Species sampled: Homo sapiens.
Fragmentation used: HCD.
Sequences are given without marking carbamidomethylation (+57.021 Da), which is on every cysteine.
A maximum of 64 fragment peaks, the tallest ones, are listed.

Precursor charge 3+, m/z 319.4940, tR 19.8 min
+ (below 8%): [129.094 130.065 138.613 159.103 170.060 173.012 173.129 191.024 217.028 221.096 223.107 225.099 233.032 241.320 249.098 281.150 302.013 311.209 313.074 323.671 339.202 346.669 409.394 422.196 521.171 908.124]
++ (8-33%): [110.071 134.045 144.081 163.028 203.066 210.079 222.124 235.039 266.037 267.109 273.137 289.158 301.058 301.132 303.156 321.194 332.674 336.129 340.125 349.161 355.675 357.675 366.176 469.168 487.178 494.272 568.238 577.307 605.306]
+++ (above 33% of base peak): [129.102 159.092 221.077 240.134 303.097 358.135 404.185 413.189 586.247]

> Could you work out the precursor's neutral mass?
The value is 955.460 Da, the product of (m/z − 1.00728) and 3.

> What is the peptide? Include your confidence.
  IEKVEHSD - very high, 99%

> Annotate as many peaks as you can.
y1 at 134.045, y2 at 221.077, y3 at 358.135, y4 at 487.178, y5 at 586.247, y6²⁺ at 357.675, y7²⁺ at 422.196, y2-H2O at 203.066, y3-H2O at 340.125, y4-H2O at 469.168, y5-H2O at 568.238, y6-NH3²⁺ at 349.161, y7-H2O²⁺ at 413.189, VEH internal at 366.176, KVEH internal at 494.272, immonium H at 110.071

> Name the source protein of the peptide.
Beta-2-microglobulin (B2M, P61769), residues 66 to 73.